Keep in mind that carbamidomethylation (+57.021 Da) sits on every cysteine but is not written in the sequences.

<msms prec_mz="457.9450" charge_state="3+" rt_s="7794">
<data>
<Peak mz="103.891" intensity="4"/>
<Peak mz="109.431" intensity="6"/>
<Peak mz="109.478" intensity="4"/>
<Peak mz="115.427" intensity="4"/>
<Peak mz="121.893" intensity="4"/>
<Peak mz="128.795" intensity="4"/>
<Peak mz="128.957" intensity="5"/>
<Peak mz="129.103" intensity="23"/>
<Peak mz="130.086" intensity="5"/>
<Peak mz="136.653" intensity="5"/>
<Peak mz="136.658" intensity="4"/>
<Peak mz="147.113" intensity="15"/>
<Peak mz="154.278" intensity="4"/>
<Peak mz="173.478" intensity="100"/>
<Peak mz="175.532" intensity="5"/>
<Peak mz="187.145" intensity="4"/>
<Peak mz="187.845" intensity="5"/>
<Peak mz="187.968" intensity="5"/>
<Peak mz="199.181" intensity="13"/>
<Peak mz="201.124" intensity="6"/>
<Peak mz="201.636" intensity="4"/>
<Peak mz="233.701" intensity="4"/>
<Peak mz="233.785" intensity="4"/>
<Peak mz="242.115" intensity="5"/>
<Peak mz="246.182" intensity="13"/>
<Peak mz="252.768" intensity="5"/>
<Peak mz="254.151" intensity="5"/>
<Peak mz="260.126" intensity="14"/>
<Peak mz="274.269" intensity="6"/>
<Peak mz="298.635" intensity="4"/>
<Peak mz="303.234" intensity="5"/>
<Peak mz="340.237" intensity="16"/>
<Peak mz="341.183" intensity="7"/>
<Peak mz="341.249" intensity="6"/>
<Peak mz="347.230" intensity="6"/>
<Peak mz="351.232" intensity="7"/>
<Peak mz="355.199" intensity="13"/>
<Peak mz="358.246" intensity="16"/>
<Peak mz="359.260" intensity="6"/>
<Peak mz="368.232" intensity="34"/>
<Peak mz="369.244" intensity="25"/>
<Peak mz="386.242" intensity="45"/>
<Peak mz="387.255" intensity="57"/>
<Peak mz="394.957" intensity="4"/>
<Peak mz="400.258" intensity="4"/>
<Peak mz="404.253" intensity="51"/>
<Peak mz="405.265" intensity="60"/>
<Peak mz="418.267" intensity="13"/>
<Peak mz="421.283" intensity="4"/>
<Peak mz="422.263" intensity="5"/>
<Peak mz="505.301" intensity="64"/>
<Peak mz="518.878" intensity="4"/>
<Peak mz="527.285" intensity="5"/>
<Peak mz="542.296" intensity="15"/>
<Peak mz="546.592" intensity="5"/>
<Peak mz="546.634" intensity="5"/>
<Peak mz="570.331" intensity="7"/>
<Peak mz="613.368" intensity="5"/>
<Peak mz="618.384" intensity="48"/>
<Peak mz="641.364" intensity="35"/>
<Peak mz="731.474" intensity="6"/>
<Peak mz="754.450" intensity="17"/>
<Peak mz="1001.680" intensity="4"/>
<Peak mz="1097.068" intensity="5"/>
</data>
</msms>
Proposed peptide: VKGDLGALLSATVK
Confidence: 99%
Also possible: none found
Precursor error: -0.1 ppm
Matched intensity: 32%
Protein's organism: Nitratidesulfovibrio vulgaris
Residues whose order the peaks leave open: V1-G6
Fragment ions: {"129.103": "y1-H2O", "130.086": "y1-NH3", "147.113": "y1", "201.124": "y4-NH3²⁺", "242.115": "internal SAT-H2O", "246.182": "y2", "260.126": "internal SAT", "347.230": "y3", "400.258": "y4-H2O", "418.267": "y4", "505.301": "y5", "570.331": "b6", "613.368": "b13²⁺", "618.384": "y6", "641.364": "b7", "731.474": "y7", "754.450": "b8"}

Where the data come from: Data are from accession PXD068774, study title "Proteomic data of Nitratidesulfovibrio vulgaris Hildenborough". The analysed material came from Nitratidesulfovibrio vulgaris str. Hildenborough. The study examines how the sulfonamide antibiotic sulfamethoxazole (SMX) affects the physiology and proteome of the sulfate-reducing bacterium Nitratidesulfovibrio vulgaris Hildenborough, which transforms SMX anaerobically. Triplicate cultures grown on hydrogen plus acetate with sulfate, with or without 100 µM SMX, and SMX cultures grown with lactate and sulfate were harvested in stationary phase for label-free shotgun proteomics. Sample details: strain: Hildenborough DSM 644; material: whole cell pellet; treatment: no sulfamethoxazole; dose: 0 µM; medium: hydrogen, acetate, sulfate; time: day 31, late stationary phase; extract: tryptic digest of crude extract. The protease here was trypsin. Acquisition: HCD on Orbitrap Fusion.